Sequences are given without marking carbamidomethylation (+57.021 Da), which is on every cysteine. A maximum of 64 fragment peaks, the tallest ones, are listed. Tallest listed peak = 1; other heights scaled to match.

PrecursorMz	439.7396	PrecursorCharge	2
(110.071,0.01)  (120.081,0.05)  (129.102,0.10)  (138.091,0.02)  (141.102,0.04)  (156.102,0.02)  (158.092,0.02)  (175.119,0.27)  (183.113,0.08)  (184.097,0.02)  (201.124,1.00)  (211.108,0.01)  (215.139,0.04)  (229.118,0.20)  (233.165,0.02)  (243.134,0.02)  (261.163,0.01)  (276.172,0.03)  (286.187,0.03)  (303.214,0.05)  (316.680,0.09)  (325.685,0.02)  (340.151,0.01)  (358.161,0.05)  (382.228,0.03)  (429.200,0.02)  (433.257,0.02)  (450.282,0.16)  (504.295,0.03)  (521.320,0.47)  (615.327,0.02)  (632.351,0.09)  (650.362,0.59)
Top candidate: DLEAFKR
Match confidence: secure, 99%
Competing matches: n/a
Modifications: none
Chemical formula: C39H63N11O12
Monoisotopic mass: 877.4658 Da
Precursor mass error: -1.3 ppm
Cleavages seen: 6 of 6
Protein match: Break repair meiotic recombinase recruitment factor 1 (BRME1, Q0VDD7)
Organism: Homo sapiens
Matched peaks: imm F = 120.081 | y1-17 = 158.092 | y1 = 175.119 | a2 = 201.124 | b2-18 = 211.108 | int. LE-28 = 215.139 | b2 = 229.118 | int. LE = 243.134 | y4^2+ = 261.163 | int. FK = 276.172 | y2-17 = 286.187 | y2 = 303.214 | y5-18^2+ = 316.680 | y5^2+ = 325.685 | b3-18 = 340.151 | b3 = 358.161 | y6^2+ = 382.228 | b4 = 429.200 | y3-17 = 433.257 | y3 = 450.282 | y4-17 = 504.295 | y4 = 521.320 | y5-18 = 632.351 | y5 = 650.362

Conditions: The sample material stems from Homo sapiens. Cleavage enzyme: trypsin. How were the ions fragmented? By HCD.